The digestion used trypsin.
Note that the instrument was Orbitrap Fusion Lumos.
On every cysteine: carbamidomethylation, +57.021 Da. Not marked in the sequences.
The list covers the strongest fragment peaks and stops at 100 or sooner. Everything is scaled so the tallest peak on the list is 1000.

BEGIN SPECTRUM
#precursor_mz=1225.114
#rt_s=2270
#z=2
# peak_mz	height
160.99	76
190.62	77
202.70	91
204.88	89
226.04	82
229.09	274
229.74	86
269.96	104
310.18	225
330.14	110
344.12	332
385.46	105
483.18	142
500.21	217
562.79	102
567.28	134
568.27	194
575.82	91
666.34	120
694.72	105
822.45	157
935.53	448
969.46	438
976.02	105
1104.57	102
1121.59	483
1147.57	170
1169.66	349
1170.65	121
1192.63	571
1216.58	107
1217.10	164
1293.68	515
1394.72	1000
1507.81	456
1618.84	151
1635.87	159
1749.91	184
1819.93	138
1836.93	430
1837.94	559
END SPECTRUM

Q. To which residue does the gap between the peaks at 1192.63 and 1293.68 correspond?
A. Gap of 101.05 observed, consistent with residue mass 101.05 for threonine (T).

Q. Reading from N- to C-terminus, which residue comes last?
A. K, that is, lysine.

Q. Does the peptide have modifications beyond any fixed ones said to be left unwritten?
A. None.

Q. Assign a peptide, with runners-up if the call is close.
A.
* GVNNDISNQLTTAGELRVGAEYK (prob. 99%)

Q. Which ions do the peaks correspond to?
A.
internal NN 229.09
y2 310.18
internal SNQ 330.14
internal NND 344.12
b5-NH3 483.18
b5 500.21
y5 567.28
y6 666.34
y7 822.45
y8 935.53
y10-NH3 1104.57
y10 1121.59
y11 1192.63
y12 1293.68
y13 1394.72
y14 1507.81
y15-NH3 1618.84
y15 1635.87
y16 1749.91
y17-NH3 1819.93
y17 1836.93
y17 isotope 1837.94

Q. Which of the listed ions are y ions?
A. y2, y5, y6, y7, y8, y10, y11, y12, y13, y14, y15, y16 and y17.

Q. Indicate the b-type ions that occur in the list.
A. b5.